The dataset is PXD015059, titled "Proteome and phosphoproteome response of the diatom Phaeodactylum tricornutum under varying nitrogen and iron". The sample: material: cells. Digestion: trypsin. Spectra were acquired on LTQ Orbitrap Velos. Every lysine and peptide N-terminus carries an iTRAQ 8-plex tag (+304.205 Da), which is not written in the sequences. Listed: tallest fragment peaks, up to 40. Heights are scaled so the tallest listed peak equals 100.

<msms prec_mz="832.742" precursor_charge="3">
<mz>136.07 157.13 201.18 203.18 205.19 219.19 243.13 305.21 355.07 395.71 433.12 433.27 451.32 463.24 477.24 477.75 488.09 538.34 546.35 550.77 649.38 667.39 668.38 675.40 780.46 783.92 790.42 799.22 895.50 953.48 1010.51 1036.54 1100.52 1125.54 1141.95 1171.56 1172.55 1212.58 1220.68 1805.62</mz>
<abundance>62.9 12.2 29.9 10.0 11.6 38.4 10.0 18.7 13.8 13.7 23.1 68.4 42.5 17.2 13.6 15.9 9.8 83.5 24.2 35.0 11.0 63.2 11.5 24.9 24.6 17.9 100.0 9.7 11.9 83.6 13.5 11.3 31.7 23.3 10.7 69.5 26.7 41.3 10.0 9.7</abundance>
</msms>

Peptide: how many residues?
16 amino acid residues.

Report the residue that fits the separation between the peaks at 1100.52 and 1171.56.
The difference is 71.04, which corresponds to alanine (A), residue mass 71.04.

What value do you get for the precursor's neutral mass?
It is 2495.204 Da, since (m/z − 1.00728) × 3 gives that value.

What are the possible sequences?
- QIEDYM[Oxidation]ALSDDDLESK 99%

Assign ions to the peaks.
  136.07 Imm-Y
  243.13 internal-IE
  305.21 whole tag
  433.12 internal-SDDD
  433.27 b1+
  451.32 y1+
  538.34 y2+
  546.35 b2+
  649.38 y3-H2O+
  667.39 y3+
  675.40 b3+
  780.46 y4+
  790.42 b4+
  895.50 y5+
  953.48 b5+
  1100.52 b6+
  1125.54 y7+
  1171.56 b7+
  1212.58 y8+

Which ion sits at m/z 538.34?
The ion y2+ accounts for m/z 538.34: the last 2 residues (SK), charge 1+.